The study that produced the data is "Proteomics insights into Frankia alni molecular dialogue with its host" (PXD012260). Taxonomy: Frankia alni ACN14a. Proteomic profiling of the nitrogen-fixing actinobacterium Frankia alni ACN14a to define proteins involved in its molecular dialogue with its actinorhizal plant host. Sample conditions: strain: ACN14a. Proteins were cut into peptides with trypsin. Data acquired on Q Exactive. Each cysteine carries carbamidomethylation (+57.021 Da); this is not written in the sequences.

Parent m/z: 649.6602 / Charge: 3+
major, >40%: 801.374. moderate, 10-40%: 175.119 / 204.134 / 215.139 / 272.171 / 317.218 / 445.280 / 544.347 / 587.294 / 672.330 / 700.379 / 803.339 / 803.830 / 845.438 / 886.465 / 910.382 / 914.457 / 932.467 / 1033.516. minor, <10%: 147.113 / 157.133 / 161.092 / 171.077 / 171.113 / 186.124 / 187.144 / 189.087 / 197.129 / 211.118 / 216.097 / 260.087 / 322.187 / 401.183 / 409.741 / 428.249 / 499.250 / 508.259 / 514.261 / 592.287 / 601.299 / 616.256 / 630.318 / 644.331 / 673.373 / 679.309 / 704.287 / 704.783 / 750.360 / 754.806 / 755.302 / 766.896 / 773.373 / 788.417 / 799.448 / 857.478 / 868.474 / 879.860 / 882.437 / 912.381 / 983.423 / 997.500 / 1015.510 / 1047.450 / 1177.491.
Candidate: ERIDSAELTSGDEVQIGK
Match confidence: confident
Mods: none | Elemental formula: C80H135N23O33 | Mass error: -0.3 ppm | Matched intensity: 59% | Bonds covered: 13 of 17 | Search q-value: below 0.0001 | Source protein: FHA domain-containing protein (FRAAL2271, Q0RNG8) | Residues: 117-134 | Residues the ladder does not order: E1-D4, D12-E13
Interpreted peaks: 801.374 = b7 | 914.457 = b8 | 932.467 = y9 | 845.438 = y8 | 672.330 = b6 | 204.134 = y2 | 1033.516 = y10 | 317.218 = y3 | 215.139 = internal-LT | 544.347 = y5 | 445.280 = y4 | 886.465 = a8 | 773.373 = a7 | 997.500 = b9-H2O | 514.261 = b4 | 499.250 = b9-H2O^2 | 788.417 = y7 | 186.124 = y2-H2O | 197.129 = internal-LT-H2O | 428.249 = y4-NH3 | 601.299 = b5 | 171.077 = internal-TS-H2O | 508.259 = b9^2 | 147.113 = y1 | 1015.510 = b9 | 171.113 = internal-IG | 260.087 = internal-SGD | 187.144 = internal-LT-CO | 161.092 = internal-TS-CO | 189.087 = internal-TS